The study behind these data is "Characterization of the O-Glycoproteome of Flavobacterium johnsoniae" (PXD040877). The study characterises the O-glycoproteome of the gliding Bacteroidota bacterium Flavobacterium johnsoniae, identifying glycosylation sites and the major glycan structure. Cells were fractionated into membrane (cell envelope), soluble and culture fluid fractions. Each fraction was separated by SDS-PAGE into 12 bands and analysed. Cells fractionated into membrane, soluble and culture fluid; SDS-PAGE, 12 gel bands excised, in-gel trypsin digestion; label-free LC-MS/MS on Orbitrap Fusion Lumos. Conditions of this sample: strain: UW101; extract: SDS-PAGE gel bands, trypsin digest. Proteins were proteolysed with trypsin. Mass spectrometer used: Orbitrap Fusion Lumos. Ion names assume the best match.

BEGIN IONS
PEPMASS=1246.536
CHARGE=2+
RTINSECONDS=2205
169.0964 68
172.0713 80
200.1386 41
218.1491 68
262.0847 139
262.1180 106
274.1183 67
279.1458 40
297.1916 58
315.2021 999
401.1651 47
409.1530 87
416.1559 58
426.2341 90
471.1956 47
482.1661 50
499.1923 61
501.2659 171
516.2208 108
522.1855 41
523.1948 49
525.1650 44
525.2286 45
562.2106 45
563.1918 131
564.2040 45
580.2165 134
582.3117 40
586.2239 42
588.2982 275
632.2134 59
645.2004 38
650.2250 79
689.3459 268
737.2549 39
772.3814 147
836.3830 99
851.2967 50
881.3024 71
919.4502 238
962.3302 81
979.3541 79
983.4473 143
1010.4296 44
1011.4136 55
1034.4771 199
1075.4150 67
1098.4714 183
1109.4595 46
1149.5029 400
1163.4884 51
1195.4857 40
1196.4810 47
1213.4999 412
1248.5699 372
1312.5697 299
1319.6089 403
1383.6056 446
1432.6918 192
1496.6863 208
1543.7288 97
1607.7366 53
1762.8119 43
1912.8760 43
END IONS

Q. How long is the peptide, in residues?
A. Number of residues: 23.

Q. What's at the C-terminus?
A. Residue: lysine (K).

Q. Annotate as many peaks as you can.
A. 218.1491 y(2)+ | 315.2021 y(3)+ | 501.2659 y(5)+ | 588.2982 y(6)+ | 689.3459 y(7)+ | 836.3830 y(8)+ | 983.4473 y(9)+ | 1098.4714 y(10)+ | 1213.4999 y(11)+ | 1312.5697 y(12)+ | 1383.6056 y(13)+ | 1496.6863 y(14)+ | 172.0713 b(2)+ | 580.2165 b(5)+ | 1109.4595 b(10)+ | 200.1386 y(2)-H2O+ | 297.1916 y(3)-H2O+ | 426.2341 y(4)-H2O+ | 772.3814 y(8)-CH4SO+ | 919.4502 y(9)-CH4SO+ | 1034.4771 y(10)-CH4SO+ | 1149.5029 y(11)-CH4SO+ | 1195.4857 y(11)-H2O+ | 1196.4810 y(11)-NH3+ | 1248.5699 y(12)-CH4SO+ | 1319.6089 y(13)-CH4SO+ | 1432.6918 y(14)-CH4SO+ | 416.1559 b(4)-NH3+ | 516.2208 b(5)-CH4SO+ | 562.2106 b(5)-H2O+ | 563.1918 b(5)-NH3+ | 650.2250 b(6)-NH3+ | 737.2549 b(7)-NH3+ | 851.2967 b(8)-NH3+ | 979.3541 b(9)-NH3+ | 169.0964 PA internal | 262.0847 NM(+15.99) internal | 262.1180 NF internal | 401.1651 AVDD internal | 409.1530 FNM(+15.99) internal | 523.1948 NFNM(+15.99) internal | 525.1650 DDFM(+15.99) internal

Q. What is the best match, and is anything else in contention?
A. GNFNM(+15.99)SSNQLAVDDFM(+15.99)TSGEPAK, 0.99

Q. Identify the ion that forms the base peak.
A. The annotation at m/z 315.2021 is y(3)+, which stands for the last 3 residues (PAK), charge 1+.